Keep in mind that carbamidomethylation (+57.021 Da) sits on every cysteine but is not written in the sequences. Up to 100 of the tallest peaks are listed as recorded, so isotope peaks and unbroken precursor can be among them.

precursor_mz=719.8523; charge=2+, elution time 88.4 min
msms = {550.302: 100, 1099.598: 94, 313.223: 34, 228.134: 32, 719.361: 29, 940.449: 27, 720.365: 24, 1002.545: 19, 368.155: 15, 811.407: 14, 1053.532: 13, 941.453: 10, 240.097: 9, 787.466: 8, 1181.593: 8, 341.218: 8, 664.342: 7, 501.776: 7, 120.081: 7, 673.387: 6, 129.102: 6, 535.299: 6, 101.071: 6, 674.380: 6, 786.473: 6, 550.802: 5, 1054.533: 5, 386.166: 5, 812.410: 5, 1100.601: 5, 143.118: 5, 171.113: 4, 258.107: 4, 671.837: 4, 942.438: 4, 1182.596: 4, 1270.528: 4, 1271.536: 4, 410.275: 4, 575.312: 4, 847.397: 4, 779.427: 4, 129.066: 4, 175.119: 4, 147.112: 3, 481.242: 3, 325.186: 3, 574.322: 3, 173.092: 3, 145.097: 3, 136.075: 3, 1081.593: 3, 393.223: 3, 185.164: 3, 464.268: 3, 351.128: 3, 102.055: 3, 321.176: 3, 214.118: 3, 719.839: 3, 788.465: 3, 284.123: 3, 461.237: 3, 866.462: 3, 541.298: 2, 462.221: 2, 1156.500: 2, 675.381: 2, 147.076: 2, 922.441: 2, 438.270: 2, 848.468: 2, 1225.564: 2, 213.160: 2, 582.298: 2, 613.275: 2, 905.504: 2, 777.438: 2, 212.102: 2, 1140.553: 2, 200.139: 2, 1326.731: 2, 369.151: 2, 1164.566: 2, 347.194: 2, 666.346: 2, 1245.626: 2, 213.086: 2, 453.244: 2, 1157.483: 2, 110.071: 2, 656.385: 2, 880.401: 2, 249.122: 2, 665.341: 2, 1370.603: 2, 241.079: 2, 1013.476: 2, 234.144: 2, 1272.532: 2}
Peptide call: EQQIEFEAAAFR (confidence 0.99)
Mods: none; Molecular formula: C64H95N17O21; Theoretical neutral mass: 1437.6888 Da; Precursor error: +0.8 ppm; Source protein: SMc04008-like domain-containing protein (RL4063, Q1MBX9); Residues: 7-18; Observed mass: 1437.690 Da; Order not shown by the fragments: E1-Q2, A10-F11
Annotation:
940.449 y(8)
368.155 b(3)-H2O
811.407 y(7)
1053.532 y(9)
941.453 y(8) M+1
240.097 b(2)-H2O
1181.593 y(10)
664.342 y(6)
120.081 imm F
535.299 y(5)
101.071 imm Q
1054.533 y(9) M+1
386.166 b(3)
812.410 y(7) M+1
258.107 b(2)
1182.596 y(10) M+1
175.119 y(1)
481.242 b(4)-H2O
393.223 y(3)
102.055 a(1)
214.118 int(AAA)
922.441 y(8)-H2O
582.298 y(10)-H2O(2+)
1164.566 y(10)-NH3
665.341 y(6) M+1
241.079 b(2)-NH3
Probable co-eluting peptide: LGGLPPQTELLSSK, 2+, precursor 720.41. Ions: y(1) 147.112, b(2) 171.113, b(3) 228.134, y(2) 234.144, y(3) 321.176, b(4) 341.218, b(5) 438.270, y(7) 777.438, y(9) 1002.545, y(10) 1099.598, y(13) 1326.731

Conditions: The peptides come from proteins digested with trypsin. These are HCD spectra acquired on Orbitrap Exploris 480.